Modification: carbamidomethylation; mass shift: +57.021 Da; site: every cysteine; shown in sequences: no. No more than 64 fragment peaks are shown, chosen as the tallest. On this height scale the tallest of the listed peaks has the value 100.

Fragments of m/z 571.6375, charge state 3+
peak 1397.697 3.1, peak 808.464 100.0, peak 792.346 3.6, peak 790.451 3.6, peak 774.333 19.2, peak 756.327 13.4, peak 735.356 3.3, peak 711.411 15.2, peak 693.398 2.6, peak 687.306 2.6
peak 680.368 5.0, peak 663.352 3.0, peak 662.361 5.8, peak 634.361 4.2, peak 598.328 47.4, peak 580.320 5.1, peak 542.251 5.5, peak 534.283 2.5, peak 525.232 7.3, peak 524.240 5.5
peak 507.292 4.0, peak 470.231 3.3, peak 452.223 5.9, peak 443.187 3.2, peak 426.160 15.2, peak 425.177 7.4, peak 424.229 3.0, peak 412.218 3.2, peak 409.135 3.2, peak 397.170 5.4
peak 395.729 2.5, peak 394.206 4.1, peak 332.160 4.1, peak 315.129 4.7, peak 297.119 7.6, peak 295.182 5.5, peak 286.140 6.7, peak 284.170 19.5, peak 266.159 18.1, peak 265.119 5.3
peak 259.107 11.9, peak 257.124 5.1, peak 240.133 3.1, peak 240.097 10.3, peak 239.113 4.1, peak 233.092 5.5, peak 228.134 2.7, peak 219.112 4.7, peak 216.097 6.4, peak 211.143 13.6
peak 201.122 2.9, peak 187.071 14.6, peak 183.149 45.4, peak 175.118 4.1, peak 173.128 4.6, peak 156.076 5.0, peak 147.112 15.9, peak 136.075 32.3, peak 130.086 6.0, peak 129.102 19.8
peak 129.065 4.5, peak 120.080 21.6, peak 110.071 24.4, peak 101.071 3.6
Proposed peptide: QQGEVYSIPIGGSIHK
Chance of being right: 99%
Lower-ranked matches: none
PTMs: none
Formula: C76H121N21O24
Error: +0.8 ppm
Bonds covered: 9 of 15
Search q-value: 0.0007
Protein match: proteasome endopeptidase complex (DASC09_011550, A0AAV5QHI2)
Observed mass: 1711.891 Da
Order taken from the database: G3-E4, Y6-S7, G11-I14
Interpreted peaks: 101.071 is a1+; 110.071 is Imm-H; 129.102 is y1-H2O+; 130.086 is y1-NH3+; 136.075 is Imm-Y; 147.112 is y1+; 173.128 is internal-SI-CO; 183.149 is internal-IP-CO; 187.071 is internal-GE; 201.122 is internal-SI; 211.143 is internal-IP; 228.134 is internal-IGG; 239.113 is b2-H2O+; 240.097 is b2-NH3+; 257.124 is b2+; 266.159 is y2-H2O+; 284.170 is y2+; 286.140 is internal-GEV; 297.119 is b3-NH3+; 315.129 is internal-QGE; 395.729 is y8-H2O++; 412.218 is internal-PIGGS; 425.177 is b4-H2O+; 426.160 is b4-NH3+; 443.187 is b4+; 524.240 is b5-H2O+; 525.232 is b5-NH3+; 542.251 is b5+; 580.320 is y6-H2O+; 598.328 is y6+; 687.306 is b6-H2O+; 693.398 is y7-H2O+; 711.411 is y7+; 774.333 is b7-H2O+; 790.451 is y8-H2O+; 792.346 is b7+; 808.464 is y8+

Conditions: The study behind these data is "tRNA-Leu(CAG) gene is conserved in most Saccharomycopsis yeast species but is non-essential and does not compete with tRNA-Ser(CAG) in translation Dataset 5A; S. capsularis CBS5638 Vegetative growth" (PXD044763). Sample organism: Saccharomycopsis capsularis. The sample: strain: CBS5638; material: cells; time: 3 days (vegetative growth); medium: YPD agar. Digestion was done with trypsin. Spectra were acquired on Q Exactive. Multiply charged fragments may be listed at their singly charged m/z, since the data were charge-deconvoluted.